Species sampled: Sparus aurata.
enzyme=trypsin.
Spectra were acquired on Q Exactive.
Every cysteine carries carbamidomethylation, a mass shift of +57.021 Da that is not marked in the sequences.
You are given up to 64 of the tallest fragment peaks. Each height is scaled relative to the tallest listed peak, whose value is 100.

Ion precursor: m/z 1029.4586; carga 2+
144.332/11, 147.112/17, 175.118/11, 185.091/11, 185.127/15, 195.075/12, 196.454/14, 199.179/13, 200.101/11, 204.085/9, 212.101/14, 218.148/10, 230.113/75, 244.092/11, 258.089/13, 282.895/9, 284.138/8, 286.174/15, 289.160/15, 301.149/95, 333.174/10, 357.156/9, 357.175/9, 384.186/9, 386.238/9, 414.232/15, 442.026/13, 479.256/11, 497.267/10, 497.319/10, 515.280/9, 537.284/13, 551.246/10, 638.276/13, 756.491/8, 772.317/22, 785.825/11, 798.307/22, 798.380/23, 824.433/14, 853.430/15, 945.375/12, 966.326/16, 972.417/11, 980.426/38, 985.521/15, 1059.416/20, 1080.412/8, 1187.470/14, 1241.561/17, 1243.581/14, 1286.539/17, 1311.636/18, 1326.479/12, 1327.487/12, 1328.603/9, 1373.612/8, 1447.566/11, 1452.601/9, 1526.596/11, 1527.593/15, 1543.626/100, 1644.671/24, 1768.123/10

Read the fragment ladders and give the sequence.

Precursor m/z = 1029.4586, charge = 2+, neutral mass = 2056.903 Da.

Series: y; read from: C-terminus; start: water plus a proton (19.018):
y1 147.112: +128.094 = K
y2 218.148: +71.036 = A
y3 333.174: +115.026 = D
y5 551.246: +218.072 = possibly A + M(+15.99), or M + S
y6 638.276: +87.030 = S
y7 798.307: +160.031 = C(+57.02)
y8 945.375: +147.068 = F
y9 1059.416: +114.041 = N
y10 1187.470: +128.054 = Q
y11 1286.539: +99.069 = V
y13 1543.626: +257.087 = possibly C(+57.02) + P, or E + Q
y14 1644.671: +101.045 = T
From the final y ion to the full peptide (MH+): 413.24 = residues left unassigned

b series from the N-terminal end, starting value H+ (1.007):
b2 230.113: +229.106 = possibly Q + T
b3 301.149: +71.036 = A
b4 414.232: +113.083 = L/I
b5 515.280: +101.048 = T

Result: [229.106]ALT[257.087]VQNFCS[218.072]DAK, incomplete where a mass is shown. Each L may be isoleucine.

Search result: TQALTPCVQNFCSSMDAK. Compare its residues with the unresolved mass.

Gap 229.106 -> TQ (229.106)
Gap 257.087 -> PC(+57.02) (257.083)
Gap 218.072 -> SM (218.073)
Total: 2056.902 Da calculated, 2056.903 Da from the precursor.

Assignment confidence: 99%
Peak identities: 147.112 (y1+); 185.127 (AL internal); 200.101 (QA internal); 212.101 (b2-H2O+); 218.148 (y2+); 230.113 (b2+); 258.089 (PC internal); 286.174 (ALT internal); 301.149 (b3+); 333.174 (y3+); 357.156 (PCV internal); 386.238 (a4+); 414.232 (b4+); 497.267 (b5-H2O+); 515.280 (b5+); 551.246 (y5+); 638.276 (y6+); 772.317 (y13++); 798.307 (y7+); 945.375 (y8+); 1059.416 (y9+); 1187.470 (y10+); 1243.581 (b11-NH3+); 1286.539 (y11+); 1526.596 (y13-NH3+); 1527.593 (y13-NH3+ isotope); 1543.626 (y13+); 1644.671 (y14+)